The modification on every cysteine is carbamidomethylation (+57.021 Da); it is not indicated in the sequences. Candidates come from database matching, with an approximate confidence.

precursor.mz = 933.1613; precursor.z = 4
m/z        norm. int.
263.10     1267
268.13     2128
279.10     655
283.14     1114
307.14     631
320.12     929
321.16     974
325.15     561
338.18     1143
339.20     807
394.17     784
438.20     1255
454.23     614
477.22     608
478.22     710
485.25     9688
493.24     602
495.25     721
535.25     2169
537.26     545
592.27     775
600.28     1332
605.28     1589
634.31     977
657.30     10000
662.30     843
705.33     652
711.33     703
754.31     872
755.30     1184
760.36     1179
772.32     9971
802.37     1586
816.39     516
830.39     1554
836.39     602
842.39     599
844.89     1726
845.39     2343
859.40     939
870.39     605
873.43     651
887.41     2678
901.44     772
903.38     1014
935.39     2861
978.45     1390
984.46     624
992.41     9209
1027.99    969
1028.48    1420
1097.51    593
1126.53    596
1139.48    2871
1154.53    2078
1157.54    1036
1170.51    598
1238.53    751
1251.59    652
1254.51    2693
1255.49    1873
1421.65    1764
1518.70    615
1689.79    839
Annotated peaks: 338.18 y2 +YR, 485.25 y3 +F, 600.28 y4 +D, 657.30 y5 +G, 772.32 y6 +D, 935.39 y7 +Y, 992.41 y8 +G, 1139.48 y9 +F, 1254.51 y10 +D, 283.14 b3 +GPQ, 477.22 b5 +GH, 605.28 b6 +Q, 662.30 b7 +G, 830.39 b9 +PA, 887.41 b10 +G, 984.46 b11 +P, 1097.51 b12 +P(+15.99), 1154.53 b13 +G, 1251.59 b14 +P, 1421.65 b16 +P(+15.99)G, 711.33 b16(2+), 1518.70 b17 +P, 816.39 b18(2+) +P(+15.99), 844.89 b19(2+) +G, 978.45 b22(2+) +PP(+15.99)G, 1027.99 b23(2+) +V, 321.16 y2-17, 754.31 y6-18, 755.30 y6-17, 870.39 b10-17, 836.39 b19-17(2+), 263.10 internal DF, 268.13 internal GPP(+15.99), 279.10 internal YD, 320.12 internal DFG, 325.15 internal GPP(+15.99)G, 438.20 internal P(+15.99)GPP(+15.99)G, 454.23 internal PP(+15.99)GVS, 493.24 internal PAGPP(+15.99)G, 535.25 internal PP(+15.99)GPP(+15.99)G, 537.26 internal P(+15.99)GPP(+15.99)GV, 845.39 b19(2+) M+1
Candidate sequences:
- GPQGHQGPAGPP(+15.99)GPP(+15.99)GPP(+15.99)GPP(+15.99)GVSGGGYDFGYDGDFYR: more likely than not
Observed mass: 3728.616 Da

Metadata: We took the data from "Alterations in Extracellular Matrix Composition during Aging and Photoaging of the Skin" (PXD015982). Sample: Homo sapiens. Proteolysis was carried out with trypsin. Mass spectrometer LTQ Orbitrap Velos, fragmentation HCD.